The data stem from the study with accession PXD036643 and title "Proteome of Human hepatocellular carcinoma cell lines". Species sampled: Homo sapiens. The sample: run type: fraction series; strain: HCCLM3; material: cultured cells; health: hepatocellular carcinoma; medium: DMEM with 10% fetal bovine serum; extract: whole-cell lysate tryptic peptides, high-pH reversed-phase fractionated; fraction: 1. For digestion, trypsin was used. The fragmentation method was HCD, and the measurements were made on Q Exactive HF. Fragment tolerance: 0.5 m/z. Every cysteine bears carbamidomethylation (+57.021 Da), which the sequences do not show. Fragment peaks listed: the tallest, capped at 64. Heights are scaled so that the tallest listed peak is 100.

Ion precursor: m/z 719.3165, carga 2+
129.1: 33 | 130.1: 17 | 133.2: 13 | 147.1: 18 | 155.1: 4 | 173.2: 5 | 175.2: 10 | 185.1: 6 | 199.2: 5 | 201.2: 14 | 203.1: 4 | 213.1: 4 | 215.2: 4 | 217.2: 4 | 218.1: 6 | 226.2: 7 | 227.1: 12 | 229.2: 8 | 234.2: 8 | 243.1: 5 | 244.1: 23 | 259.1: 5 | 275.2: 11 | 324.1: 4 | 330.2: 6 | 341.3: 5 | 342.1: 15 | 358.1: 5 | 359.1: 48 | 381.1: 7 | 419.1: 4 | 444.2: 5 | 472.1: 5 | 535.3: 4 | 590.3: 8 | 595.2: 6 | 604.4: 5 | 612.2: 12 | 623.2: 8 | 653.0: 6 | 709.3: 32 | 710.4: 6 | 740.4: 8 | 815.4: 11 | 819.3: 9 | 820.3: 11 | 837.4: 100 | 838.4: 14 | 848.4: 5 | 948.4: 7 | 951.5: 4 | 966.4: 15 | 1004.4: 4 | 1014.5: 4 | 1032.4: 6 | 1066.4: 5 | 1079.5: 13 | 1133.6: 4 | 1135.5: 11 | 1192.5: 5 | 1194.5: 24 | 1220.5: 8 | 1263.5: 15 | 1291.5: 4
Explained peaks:
147.1 → y_1 +K
218.1 → y_2 +A
275.2 → y_3 +G
590.3 → y_6 +PSM
815.4 → y_9 +PGA
966.4 → y_10 +E(+21.98)
1079.5 → y_11 +L
1194.5 → y_12 +D
244.1 → b_2 +DQ
359.1 → b_3 +D
472.1 → b_4 +L
623.2 → b_5 +E(+21.98)
848.4 → b_8 +PGA
1032.4 → b_10 +PS
1220.5 → b_12 +MG
1291.5 → b_13 +A
129.1 → y_1-H2O
201.2 → y_2-NH3
948.4 → y_10-H2O
226.2 → b_2-H2O
227.1 → b_2-NH3
342.1 → b_3-NH3
1014.5 → b_10-H2O
444.2 → a_4
595.2 → a_5
820.3 → a_8
1004.4 → a_10
1192.5 → a_12
1263.5 → a_13
Assignment: DQDLEPGAPSMGAK and a sodium ion in place of a proton (+21.982 Da), position not fixed by the fragments
Confidence: 90%
Other candidates: none found
Protein: Bifunctional glutamate/proline--tRNA ligase (EPRS1, P07814) | Location: 1464-1477 | Species: Homo sapiens | Observed mass: 1436.618 Da